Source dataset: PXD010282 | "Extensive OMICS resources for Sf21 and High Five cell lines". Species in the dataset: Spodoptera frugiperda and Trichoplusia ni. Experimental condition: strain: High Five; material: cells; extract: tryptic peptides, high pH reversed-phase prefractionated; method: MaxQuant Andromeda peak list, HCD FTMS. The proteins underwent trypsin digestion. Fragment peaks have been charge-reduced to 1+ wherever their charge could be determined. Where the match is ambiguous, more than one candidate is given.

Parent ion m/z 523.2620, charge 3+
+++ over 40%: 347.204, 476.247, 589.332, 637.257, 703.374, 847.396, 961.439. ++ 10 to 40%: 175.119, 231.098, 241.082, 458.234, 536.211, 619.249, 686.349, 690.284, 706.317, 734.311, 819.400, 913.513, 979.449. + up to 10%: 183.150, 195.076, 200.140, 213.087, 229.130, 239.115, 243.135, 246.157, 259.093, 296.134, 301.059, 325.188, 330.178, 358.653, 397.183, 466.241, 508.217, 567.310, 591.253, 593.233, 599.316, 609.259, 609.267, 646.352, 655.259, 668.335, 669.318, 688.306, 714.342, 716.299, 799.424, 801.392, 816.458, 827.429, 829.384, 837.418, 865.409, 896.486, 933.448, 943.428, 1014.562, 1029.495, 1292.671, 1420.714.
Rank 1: EEGTHTPLNIETAR
Probability: 99%
Runners-up: none in contention
Calculated mass: 1566.7638 Da
Explained intensity: 75%
Organism: Trichoplusia ni
Neutral mass: 1566.764 Da
Peaks accounted for:
y1 175.12
y2-NH3 229.13
a2 231.10
int(TH) 239.12
b2-H2O 241.08
int(IE) 243.14
y2 246.16
b2 259.09
int(GTH) 296.13
int(PLN) 325.19
y3-NH3 330.18
y3 347.20
int(GTHT) 397.18
y4-H2O 458.23
y4 476.25
b5-H2O 536.21
y10-H2O 2+ 567.31
y5 589.33
b6-H2O 637.26
y6-NH3 686.35
y6 703.37
b7-H2O 734.31
y7 816.46
b8-H2O 847.40
b8 865.41
y8-NH3 896.49
y8 913.51
b9-H2O 961.44
b9 979.45
y9 1014.56
y12-NH3 1292.67
y13-H2O 1420.71